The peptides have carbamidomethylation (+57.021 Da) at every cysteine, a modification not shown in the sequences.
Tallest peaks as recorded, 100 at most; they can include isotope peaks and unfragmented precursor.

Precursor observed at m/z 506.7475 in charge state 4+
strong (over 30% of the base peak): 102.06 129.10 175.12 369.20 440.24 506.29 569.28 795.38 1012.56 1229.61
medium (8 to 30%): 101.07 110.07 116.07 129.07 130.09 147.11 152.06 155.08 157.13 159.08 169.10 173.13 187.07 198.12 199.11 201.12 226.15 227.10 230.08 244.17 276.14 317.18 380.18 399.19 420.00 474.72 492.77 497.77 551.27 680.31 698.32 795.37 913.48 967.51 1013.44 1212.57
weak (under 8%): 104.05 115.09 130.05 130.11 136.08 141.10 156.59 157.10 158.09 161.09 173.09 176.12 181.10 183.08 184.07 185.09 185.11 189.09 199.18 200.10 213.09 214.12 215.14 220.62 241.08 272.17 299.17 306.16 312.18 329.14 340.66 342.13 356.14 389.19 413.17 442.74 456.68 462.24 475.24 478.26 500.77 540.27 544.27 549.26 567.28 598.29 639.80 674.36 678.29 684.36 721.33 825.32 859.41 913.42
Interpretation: KSTPKEETVNDPEEAGHR - secure, 99%
Modifications: none; Backbone bonds with an ion: 10 of 17; Source protein: Nucleolar protein 56 (NOP56, O00567)
Assignments: 175.12 y1+ | 312.18 y2+ | 156.59 y2++ | 369.20 y3+ | 185.11 y3++ | 440.24 y4+ | 220.62 y4++ | 569.28 y5+ | 698.32 y6+ | 795.38 y7+ | 474.72 y17++++ | 317.18 b3+ | 500.77 b9++ | 1229.61 b11+ | 158.09 y1-NH3+ | 551.27 y5-H2O+ | 276.14 y5-H2O++ | 680.31 y6-H2O+ | 340.66 y6-H2O++ | 389.19 y7-H2O++ | 198.12 b2-H2O+ | 199.11 b2-NH3+ | 299.17 b3-H2O+ | 1212.57 b11-NH3+ | 329.14 int(VND) | 342.13 int(DPE) | 356.14 int(PEE) | 684.36 int(PKEETV) | 102.06 imm E | 110.07 imm H | 176.12 y1+ isotope

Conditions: The sample comes from Homo sapiens. Experimental condition: strain: HCT116 RAD21-mAID-mClover OsTIR1; material: chromatin-bound protein immunoprecipitate. The protease used was trypsin. The instrument in this experiment was Q Exactive. Charge deconvolution was applied to those fragments whose charge was readable.